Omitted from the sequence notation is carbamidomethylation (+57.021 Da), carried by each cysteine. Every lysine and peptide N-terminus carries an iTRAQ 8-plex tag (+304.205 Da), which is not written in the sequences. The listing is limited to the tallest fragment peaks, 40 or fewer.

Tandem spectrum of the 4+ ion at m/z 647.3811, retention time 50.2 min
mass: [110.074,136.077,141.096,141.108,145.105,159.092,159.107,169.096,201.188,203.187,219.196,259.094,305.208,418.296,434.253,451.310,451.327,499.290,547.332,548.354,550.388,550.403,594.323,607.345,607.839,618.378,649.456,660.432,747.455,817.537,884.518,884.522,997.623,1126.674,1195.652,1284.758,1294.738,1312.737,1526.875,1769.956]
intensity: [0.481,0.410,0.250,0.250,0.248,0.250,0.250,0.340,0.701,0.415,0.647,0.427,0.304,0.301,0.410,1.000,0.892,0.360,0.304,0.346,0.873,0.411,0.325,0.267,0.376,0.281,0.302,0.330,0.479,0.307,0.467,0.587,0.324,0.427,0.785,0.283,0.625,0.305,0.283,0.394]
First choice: ELLSHLESVLTNEPAVVK
Reliability: secure, 99%
Modifications: only the fixed ones | Elemental formula: C102[13C]14H196N28[15N]2O35 | Calculated monoisotopic mass: 2585.4890 Da | Intensity explained: 47% | Bonds covered: 12 of 17 | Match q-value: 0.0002 | Taxon: Arachis hypogaea | Neutral mass: 2585.495 Da | Residues the ladder does not order: L6-S8, L10-T11, N12-E13, P14-A15
Annotated peaks: {"110.074": "H immonium", "169.096": "internal-PA", "434.253": "b_1", "451.310": "y_1", "547.332": "b_2", "550.388": "y_2", "607.345": "b_8++", "649.456": "y_3", "660.432": "b_3", "747.455": "b_4", "817.537": "y_5", "884.518": "b_5", "1195.652": "b_8-H2O", "1294.738": "b_9-H2O", "1312.737": "b_9", "1526.875": "b_11", "1769.956": "b_13"}

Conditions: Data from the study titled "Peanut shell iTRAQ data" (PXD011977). The sample derives from Arachis hypogaea. Experimental condition: run type: fraction series; material: shell; extract: high-pH reversed-phase peptide fraction; itraq channels: mixed treatment conditions. Protein cleavage by trypsin. MS/MS acquired on TripleTOF 5600.